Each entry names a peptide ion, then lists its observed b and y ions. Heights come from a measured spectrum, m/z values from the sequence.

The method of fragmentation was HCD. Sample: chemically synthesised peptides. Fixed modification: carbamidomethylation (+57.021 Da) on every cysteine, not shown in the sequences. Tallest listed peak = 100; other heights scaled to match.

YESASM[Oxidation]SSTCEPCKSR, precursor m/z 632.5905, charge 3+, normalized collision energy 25
866.850: 14 y15(2+)
802.329: 100 y14(2+)
758.813: 12 y13(2+)
723.294: 20 y12(2+)
679.779: 4 y11(2+)
647.329: 2 y5
606.261: 6 y10(2+)
562.745: 1 y9(2+)
519.229: 1 y8(2+)
380.145: 5 b3
324.168: 1 y5(2+)
293.113: 27 b2

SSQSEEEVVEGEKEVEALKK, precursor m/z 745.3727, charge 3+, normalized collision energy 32
1358.753: 22 y12
1259.684: 24 y11
1130.642: 20 y10
1030.523: 14 y18(2+)
966.494: 100 y17(2+)
944.578: 8 y8
922.978: 29 y16(2+)
858.457: 31 y15(2+)
793.935: 27 y14(2+)
729.414: 32 y13(2+)
687.440: 8 y6
679.880: 34 y12(2+)
630.346: 13 y11(2+)
588.372: 9 y5
565.824: 11 y10(2+)
459.329: 13 y4
390.162: 5 b4
388.292: 9 y3
275.208: 24 y2
175.071: 28 b2
147.113: 25 y1

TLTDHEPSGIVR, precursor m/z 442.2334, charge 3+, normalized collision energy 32
1009.506: 1 y9
938.421: 1 b9
894.479: 3 y8
757.420: 20 y7
697.315: 1 b6
628.378: 100 y6
612.323: 4 y11(2+)
568.273: 2 b5
555.781: 19 y10(2+)
531.325: 14 y5
505.257: 5 y9(2+)
447.743: 19 y8(2+)
444.293: 10 y4
431.214: 1 b4
387.271: 2 y3
349.161: 1 b6(2+)
316.187: 1 b3
314.692: 6 y6(2+)
284.640: 1 b5(2+)
274.187: 5 y2
266.166: 1 y5(2+)
215.139: 10 b2
194.139: 1 y3(2+)
175.119: 9 y1

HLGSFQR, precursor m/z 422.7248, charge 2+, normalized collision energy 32
707.383: 60 y6
594.299: 100 y5
537.278: 6 y4
450.246: 3 y3
395.204: 3 b4
308.172: 2 b3
303.178: 2 y2
251.150: 52 b2
175.119: 22 y1

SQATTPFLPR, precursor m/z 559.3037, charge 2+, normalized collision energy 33
902.509: 79 y8
831.472: 47 y7
730.425: 29 y6
629.377: 92 y5
586.283: 3 b6
532.324: 4 y4
489.230: 2 b5
388.183: 5 b4
385.256: 4 y3
315.192: 7 y5(2+)
287.135: 32 b3
272.172: 26 y2
216.098: 100 b2
175.119: 19 y1

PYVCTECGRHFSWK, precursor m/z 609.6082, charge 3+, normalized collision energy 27
865.382: 56 y13(2+)
840.856: 3 b13(2+)
783.851: 100 y12(2+)
747.816: 7 b12(2+)
734.316: 49 y11(2+)
654.301: 7 y10(2+)
539.256: 3 y8(2+)
420.224: 2 y3
360.192: 6 b3
333.192: 2 y2
261.123: 25 b2
147.113: 11 y1